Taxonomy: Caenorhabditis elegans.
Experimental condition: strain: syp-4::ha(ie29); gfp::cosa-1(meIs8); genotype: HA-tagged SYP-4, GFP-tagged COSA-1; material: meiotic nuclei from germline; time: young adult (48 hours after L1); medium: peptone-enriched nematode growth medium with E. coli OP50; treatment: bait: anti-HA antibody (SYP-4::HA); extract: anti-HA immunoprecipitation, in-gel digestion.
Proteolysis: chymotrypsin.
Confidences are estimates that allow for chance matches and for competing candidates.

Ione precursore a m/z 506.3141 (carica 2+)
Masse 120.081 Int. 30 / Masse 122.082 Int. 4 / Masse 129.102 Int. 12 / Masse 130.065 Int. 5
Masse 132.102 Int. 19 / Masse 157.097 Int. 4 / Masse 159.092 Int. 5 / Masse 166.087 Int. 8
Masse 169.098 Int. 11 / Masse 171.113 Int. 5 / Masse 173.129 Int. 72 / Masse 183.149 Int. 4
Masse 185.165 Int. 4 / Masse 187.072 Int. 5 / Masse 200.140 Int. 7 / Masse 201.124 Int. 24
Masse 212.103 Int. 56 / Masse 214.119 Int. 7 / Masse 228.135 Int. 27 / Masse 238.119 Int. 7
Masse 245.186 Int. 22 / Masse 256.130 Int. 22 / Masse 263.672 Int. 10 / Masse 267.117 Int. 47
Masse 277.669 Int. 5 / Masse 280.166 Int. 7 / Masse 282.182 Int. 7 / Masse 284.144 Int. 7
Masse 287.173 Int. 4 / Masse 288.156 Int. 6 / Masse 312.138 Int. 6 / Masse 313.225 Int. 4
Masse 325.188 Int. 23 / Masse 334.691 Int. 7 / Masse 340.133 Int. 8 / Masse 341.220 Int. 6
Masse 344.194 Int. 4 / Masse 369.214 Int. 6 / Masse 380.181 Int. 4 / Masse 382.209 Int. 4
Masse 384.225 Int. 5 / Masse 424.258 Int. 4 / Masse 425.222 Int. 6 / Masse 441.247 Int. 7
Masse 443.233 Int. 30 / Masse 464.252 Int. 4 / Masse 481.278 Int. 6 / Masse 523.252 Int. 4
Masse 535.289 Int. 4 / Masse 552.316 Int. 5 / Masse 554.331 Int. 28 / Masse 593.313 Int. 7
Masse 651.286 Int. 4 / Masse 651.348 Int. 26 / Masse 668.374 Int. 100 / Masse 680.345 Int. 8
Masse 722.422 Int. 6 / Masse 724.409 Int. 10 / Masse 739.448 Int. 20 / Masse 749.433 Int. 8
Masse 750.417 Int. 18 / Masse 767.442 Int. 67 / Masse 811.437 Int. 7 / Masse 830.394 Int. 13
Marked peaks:
132.102	y1 +L
245.186	y2 +I
287.173	b3 +KSA
344.194	b4 +G
441.247	b5 +P
554.331	b6 +I
277.669	b6++
668.374	b7 +N
334.691	b7++
767.442	b8 +V
384.225	b8++
651.348	b7-NH3
749.433	b8-H2O
750.417	b8-NH3
739.448	a8
325.188	internal PIN
382.209	internal GPIN
424.258	internal PINV
Suggested sequence: KSAGPINVIL (near certain, 99%)
PTMs: none | Chemical formula: C46H82N12O13 | Share of listed intensity explained: 40% | Backbone bonds with an ion: 7 of 9 | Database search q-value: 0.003 | Protein match: Large ribosomal subunit protein bL9m (mrpl-9, Q95X39) | Taxon: Caenorhabditis elegans | Neutral mass: 1010.614 Da | Cleavage: one end was not made by the enzyme | Stretches of unproven order: K1-A3